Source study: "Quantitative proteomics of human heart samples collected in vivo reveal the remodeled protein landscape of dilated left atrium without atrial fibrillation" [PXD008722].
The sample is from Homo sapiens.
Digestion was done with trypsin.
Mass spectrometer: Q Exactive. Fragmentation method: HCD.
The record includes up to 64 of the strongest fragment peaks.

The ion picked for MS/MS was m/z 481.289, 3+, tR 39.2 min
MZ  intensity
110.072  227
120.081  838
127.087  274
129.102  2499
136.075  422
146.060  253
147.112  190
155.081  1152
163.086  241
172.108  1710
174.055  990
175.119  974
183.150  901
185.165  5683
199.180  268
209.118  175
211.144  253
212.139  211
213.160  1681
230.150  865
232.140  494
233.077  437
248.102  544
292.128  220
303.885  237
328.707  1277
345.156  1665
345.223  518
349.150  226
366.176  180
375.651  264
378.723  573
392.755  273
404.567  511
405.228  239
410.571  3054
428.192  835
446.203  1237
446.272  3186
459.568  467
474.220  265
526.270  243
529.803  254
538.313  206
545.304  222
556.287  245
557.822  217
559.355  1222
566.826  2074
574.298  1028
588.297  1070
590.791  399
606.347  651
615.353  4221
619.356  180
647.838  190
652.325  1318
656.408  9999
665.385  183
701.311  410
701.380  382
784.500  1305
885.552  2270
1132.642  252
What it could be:
#1 LVPGW(kyn)TKPITIGR: 90%
Modified residues: oxidation to kynurenine on W5; Formula: C67H112N18O17; Intensity explained: 74%; Bond coverage: 11 of 12; Taxon: Homo sapiens; Precursor neutral mass: 1440.845 Da; Order not shown by the fragments: L1-V2
Ion assignments:
127.087: internal-PG-CO
155.081: internal-PG
175.119: y(1)
183.150: internal-PI-CO
185.165: a(2)
211.144: internal-PI
212.139: internal-TK-H2O
213.160: b(2)
230.150: internal-TK
232.140: y(2)
248.102: internal-GW(kyn)
292.128: internal-W(kyn)T
328.707: y(6)^2+
345.156: internal-PGW(kyn)
345.223: y(3)
349.150: internal-GW(kyn)T
392.755: y(7)^2+
410.571: y(11)^3+
446.203: internal-PGW(kyn)T
446.272: y(4)
529.803: y(9)-NH3^2+
538.313: y(9)^2+
557.822: y(10)-H2O^2+
559.355: y(5)
566.826: y(10)^2+
574.298: internal-PGW(kyn)TK
606.347: y(11)-H2O^2+
615.353: y(11)^2+
656.408: y(6)
784.500: y(7)
885.552: y(8)
1132.642: y(10)